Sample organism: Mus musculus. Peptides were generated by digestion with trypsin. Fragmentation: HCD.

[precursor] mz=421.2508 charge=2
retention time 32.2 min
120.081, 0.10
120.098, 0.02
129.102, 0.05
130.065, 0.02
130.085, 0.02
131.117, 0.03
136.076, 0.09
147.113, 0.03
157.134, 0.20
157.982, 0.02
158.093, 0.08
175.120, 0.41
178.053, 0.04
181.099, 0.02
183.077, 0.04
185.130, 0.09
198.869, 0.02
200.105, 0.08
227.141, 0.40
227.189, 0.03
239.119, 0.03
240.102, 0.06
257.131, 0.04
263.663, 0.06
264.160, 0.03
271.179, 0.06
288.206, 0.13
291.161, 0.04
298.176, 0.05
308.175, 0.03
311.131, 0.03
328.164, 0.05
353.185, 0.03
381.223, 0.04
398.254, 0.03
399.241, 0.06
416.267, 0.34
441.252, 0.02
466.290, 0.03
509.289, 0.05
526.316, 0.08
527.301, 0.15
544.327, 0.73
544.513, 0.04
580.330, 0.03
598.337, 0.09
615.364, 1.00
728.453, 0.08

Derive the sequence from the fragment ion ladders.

The neutral mass is 840.487 Da for the 2+ precursor at m/z 421.2508.

y ions, from the C-terminus, starting at water plus a proton (19.018):
y1 175.120: +156.102 = R
y2 288.206: +113.086 = L/I
y3 416.267: +128.061 = Q
y4 544.327: +128.060 = Q
y5 615.364: +71.037 = A
y6 728.453: +113.089 = L/I
Step from the last y ion to MH+: 113.04 = A with the terminal +42.01

b series, read from the N-terminus, beginning at a proton (1.007):
b ion 227.141: +226.134 = a gap that this step does not resolve
b ion 298.176: +71.035 = A

The spectrum matches [Acetyl]-ALAQQLR, whose calculated mass is 840.482 Da. The mass differences alone cannot distinguish L from I.

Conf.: 0.99
Annotated peaks: int. LA-CO (157.134) | y(1)-NH3 (158.093) | y(1) (175.120) | int. LA (185.130) | int. AQ (200.105) | b(2) (227.141) | y(2)-NH3 (271.179) | y(2) (288.206) | b(3) (298.176) | int. AQQ (328.164) | y(3)-H2O (398.254) | y(3)-NH3 (399.241) | y(3) (416.267) | int. LAQQ (441.252) | y(4)-H2O (526.316) | y(4)-NH3 (527.301) | y(4) (544.327) | y(5)-NH3 (598.337) | y(5) (615.364) | y(6) (728.453)